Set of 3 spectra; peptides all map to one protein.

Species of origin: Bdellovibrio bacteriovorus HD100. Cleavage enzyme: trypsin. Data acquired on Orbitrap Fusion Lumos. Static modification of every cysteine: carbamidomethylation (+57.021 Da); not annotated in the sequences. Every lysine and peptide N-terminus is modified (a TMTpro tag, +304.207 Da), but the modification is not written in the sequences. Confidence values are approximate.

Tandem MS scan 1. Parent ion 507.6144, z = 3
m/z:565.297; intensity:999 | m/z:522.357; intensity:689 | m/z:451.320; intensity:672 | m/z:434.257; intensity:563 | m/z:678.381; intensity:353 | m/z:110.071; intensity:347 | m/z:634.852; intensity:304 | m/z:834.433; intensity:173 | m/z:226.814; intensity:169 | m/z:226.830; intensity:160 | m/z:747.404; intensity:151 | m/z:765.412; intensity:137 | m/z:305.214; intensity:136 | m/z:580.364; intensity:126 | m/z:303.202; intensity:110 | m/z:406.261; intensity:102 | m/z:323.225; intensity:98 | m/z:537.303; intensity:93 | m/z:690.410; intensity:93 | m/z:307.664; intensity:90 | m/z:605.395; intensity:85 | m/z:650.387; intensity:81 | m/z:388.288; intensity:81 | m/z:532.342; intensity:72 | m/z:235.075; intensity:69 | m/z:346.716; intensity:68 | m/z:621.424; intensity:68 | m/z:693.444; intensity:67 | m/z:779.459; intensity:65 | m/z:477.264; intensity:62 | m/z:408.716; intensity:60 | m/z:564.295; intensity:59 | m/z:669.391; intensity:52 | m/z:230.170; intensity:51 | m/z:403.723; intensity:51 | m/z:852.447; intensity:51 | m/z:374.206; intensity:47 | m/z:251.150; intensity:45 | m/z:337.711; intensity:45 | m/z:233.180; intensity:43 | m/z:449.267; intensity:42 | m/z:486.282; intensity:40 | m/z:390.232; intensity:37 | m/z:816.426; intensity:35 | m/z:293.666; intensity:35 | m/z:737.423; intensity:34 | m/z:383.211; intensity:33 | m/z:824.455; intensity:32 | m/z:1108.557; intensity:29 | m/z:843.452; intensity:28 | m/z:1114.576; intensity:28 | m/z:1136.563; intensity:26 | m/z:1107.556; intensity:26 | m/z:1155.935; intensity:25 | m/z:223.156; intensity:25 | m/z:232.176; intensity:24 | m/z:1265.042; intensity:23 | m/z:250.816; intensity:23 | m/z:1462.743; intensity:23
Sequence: EMISSM(+15.99)AK (prob. 99%)
Fragment annotation: 235.075: internal-SM(+15.99), 305.214: tag ion, 406.261: a1, 434.257: b1, 451.320: y1, 486.282: precursor-CH4SO+++, 522.357: y2, 537.303: a2, 565.297: b2, 605.395: y3-CH4SO, 650.387: a3, 669.391: y3, 678.381: b3, 737.423: a4, 747.404: b4-H2O, 765.412: b4, 779.459: y5-CH4SO, 824.455: a5, 834.433: b5-H2O, 843.452: y5, 852.447: b5

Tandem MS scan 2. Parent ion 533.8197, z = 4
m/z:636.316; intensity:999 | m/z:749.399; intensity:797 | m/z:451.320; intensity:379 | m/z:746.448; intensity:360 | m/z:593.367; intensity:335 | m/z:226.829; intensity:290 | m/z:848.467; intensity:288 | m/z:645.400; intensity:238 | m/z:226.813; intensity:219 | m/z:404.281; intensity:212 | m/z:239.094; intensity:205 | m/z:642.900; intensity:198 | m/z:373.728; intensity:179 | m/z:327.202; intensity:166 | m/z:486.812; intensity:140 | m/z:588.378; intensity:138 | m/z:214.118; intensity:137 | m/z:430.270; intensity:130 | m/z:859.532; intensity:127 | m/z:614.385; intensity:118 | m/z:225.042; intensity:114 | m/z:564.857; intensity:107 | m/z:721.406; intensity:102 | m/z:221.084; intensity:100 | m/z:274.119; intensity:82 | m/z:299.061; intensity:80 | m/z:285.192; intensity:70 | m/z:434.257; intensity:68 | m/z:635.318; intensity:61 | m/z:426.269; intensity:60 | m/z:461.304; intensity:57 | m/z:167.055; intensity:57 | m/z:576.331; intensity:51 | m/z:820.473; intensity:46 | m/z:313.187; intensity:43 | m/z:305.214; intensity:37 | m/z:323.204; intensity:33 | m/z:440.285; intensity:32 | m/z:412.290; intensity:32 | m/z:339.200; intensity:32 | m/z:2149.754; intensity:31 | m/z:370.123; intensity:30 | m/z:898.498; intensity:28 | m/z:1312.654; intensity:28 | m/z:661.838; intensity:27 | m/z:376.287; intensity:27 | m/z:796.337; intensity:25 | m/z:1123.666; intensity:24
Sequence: ESDLVVGGVLITGHK (prob. 99%)
Fragment annotation: 214.118: internal-VGG, 305.214: tag ion, 313.187: internal-VVGG, 323.204: y3++, 327.202: internal-GGVL, 373.728: y4++, 430.270: y5++, 434.257: b1, 451.320: y1, 486.812: y6++, 564.857: y8++, 588.378: y2, 593.367: y9++, 636.316: b3, 642.900: y10++, 645.400: y3, 721.406: a4, 746.448: y4, 749.399: b4, 820.473: a5, 848.467: b5, 859.532: y5

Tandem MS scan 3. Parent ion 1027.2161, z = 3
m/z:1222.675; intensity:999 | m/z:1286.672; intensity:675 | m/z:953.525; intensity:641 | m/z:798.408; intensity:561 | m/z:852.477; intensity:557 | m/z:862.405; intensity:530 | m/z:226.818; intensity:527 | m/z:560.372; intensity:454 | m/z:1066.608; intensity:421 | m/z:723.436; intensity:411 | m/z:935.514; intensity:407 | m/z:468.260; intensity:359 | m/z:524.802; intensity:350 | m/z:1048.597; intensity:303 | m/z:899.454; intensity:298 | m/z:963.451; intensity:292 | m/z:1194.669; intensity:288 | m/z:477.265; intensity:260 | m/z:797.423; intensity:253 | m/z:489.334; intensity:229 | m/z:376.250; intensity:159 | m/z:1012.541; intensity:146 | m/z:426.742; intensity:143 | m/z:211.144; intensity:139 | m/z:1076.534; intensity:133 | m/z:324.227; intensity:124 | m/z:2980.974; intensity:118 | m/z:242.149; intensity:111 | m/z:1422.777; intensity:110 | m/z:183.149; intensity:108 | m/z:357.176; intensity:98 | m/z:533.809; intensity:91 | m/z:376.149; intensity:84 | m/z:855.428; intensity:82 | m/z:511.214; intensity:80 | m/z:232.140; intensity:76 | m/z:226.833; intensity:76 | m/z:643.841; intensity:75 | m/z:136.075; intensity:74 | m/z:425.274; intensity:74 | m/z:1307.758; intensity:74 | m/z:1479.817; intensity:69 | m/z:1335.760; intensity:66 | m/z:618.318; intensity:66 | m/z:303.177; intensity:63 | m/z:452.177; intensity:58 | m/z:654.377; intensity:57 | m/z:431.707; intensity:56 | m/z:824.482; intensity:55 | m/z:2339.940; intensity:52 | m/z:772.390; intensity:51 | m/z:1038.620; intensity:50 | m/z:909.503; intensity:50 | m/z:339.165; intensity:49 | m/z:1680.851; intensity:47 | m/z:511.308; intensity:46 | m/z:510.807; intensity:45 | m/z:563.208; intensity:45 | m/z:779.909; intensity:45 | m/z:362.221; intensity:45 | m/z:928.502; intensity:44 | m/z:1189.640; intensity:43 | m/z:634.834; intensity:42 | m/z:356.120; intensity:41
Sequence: AIAYETIQLDNGSLPLLTPM(+15.99)SEVAGR (prob. 99%)
Fragment annotation: 136.075: Imm-Y, 183.149: internal-LP-CO, 211.144: internal-LP, 232.140: y2, 242.149: internal-IQ, 303.177: y3, 324.227: internal-LPL, 357.176: internal-QLD, 376.250: b1, 425.274: internal-PLLT, 431.707: y8++, 489.334: b2, 560.372: b3, 618.318: y6, 634.834: y12-H2O++, 643.841: y12++, 723.436: b4, 798.408: y8-CH4SO, 824.482: a5, 852.477: b5, 862.405: y8, 899.454: y9-CH4SO, 935.514: b6-H2O, 953.525: b6, 963.451: y9, 1012.541: y10-CH4SO, 1038.620: a7, 1048.597: b7-H2O, 1066.608: b7, 1076.534: y10, 1194.669: b8, 1222.675: y12-CH4SO, 1286.672: y12, 1307.758: b9, 1335.760: y13-CH4SO, 1422.777: b10, 1479.817: y15-CH4SO

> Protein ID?
Alanine dehydrogenase (alaDH, Q6MKC3).

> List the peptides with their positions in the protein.
AIAYETIQLDNGSLPLLTPMSEVAGR (114-139), ESDLVVGGVLITGHK (231-245), EMISSMAK (253-260).

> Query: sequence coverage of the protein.
49/368 residues (13%).